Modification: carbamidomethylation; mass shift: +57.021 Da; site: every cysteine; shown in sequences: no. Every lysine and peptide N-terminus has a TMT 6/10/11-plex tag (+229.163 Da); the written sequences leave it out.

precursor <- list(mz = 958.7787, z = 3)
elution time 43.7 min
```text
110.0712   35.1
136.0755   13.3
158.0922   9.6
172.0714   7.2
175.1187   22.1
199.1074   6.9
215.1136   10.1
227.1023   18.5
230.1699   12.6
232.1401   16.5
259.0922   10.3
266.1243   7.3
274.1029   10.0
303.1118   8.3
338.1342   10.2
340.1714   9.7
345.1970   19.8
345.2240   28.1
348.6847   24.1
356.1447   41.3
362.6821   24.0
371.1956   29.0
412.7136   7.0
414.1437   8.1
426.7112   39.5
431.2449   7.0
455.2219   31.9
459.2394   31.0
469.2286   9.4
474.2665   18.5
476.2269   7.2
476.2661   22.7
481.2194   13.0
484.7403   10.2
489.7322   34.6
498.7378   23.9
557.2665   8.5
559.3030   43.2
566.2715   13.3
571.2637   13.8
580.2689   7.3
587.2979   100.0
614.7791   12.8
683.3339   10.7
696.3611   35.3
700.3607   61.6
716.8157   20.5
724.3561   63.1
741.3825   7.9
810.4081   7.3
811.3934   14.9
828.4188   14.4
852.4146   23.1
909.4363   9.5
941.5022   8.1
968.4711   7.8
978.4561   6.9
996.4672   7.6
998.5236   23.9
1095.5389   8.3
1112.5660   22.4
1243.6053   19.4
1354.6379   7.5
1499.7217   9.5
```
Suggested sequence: DNQHQGSYSEGAQMNGIQPEEIGR
Assignment confidence: 0.99
PTMs: only the fixed ones | Mass error: -2.0 ppm | Bonds covered: 20 of 23 | From protein: General vesicular transport factor p115 (USO1, O60763) | Residues: 711-734 | Taxon: Homo sapiens
Explained peaks: 175.1187: y1 | 232.1401: y2 | 345.2240: y3 | 474.2665: y4 | 700.3607: y6 | 828.4188: y7 | 941.5022: y8 | 998.5236: y9 | 1112.5660: y10 | 1243.6053: y11 | 1499.7217: y14 | 345.1970: b1 | 459.2394: b2 | 587.2979: b3 | 724.3561: b4 | 362.6821: b4(2+) | 852.4146: b5 | 426.7112: b5(2+) | 909.4363: b6 | 455.2219: b6(2+) | 996.4672: b7 | 498.7378: b7(2+) | 580.2689: b8(2+) | 716.8157: b11(2+) | 158.0922: y1-NH3 | 215.1136: y2-NH3 | 683.3339: y6-NH3 | 810.4081: y7-H2O | 811.3934: y7-NH3 | 1095.5389: y10-NH3 | 1354.6379: y12-NH3 | 978.4561: b7-H2O | 489.7322: b7-H2O(2+) | 571.2637: b8-H2O(2+) | 614.7791: b9-H2O(2+) | 431.2449: a2 | 559.3030: a3 | 696.3611: a4 | 968.4711: a7 | 172.0714: int NG | 199.1074: int PE-CO | 227.1023: int PE | 259.0922: int EE | 266.1243: int QH | 274.1029: int SEG | 303.1118: int MNG | 338.1342: int SYS | 356.1447: int PEE | 469.2286: int PEEI | 110.0712: imm. H | 136.0755: imm. Y | 230.1699: intact tag

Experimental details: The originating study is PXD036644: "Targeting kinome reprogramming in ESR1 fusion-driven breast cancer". Organisms in this study: Homo sapiens and Mus musculus. Experimental condition: material: patient-derived xenograft tumor; clinical group: ER-positive breast cancer; fraction: 05. The proteins had been digested by trypsin. The peptide ions were fragmented by HCD; the mass spectrometer was LTQ Orbitrap.